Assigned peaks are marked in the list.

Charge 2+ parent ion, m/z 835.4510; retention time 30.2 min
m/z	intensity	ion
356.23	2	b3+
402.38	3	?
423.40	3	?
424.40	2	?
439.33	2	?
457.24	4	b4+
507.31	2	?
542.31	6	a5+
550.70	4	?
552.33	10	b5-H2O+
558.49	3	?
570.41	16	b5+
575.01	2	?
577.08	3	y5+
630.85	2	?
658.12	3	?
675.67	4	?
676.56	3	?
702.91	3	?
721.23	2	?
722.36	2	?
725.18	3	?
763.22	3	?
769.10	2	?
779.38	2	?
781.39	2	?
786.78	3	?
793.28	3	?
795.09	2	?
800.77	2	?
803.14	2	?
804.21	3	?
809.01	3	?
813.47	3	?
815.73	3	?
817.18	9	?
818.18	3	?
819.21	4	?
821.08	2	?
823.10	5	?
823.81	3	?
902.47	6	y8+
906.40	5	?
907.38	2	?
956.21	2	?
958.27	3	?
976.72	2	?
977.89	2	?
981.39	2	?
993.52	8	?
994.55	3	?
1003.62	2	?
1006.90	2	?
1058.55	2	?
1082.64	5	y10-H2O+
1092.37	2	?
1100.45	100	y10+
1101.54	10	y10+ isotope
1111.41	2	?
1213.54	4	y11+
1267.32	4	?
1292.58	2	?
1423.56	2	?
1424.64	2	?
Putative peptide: ILETLPTPEVAQAC(+57.02)K, almost certain, 99%
Modified residues: carbamidomethylation on C14 | Molecular formula: C73H124N18O24S | Intensity explained: 53% | Organism: Trypanosoma brucei | Residues the ladder does not order: I1-E3, P6-T7, P8-V10, A11-K15

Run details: The sample was taken from Trypanosoma brucei. Sample conditions: material: cell lysate; treatment: affinity pull-down with TbUMSBP2 bait; extract: high-salt eluate, SDS-PAGE gel band, tryptic digest. Proteins were cut into peptides with trypsin. Fragmentation was carried out by CID, with LTQ Orbitrap as the instrument. The fragment scans are low resolution (about ±0.5 m/z).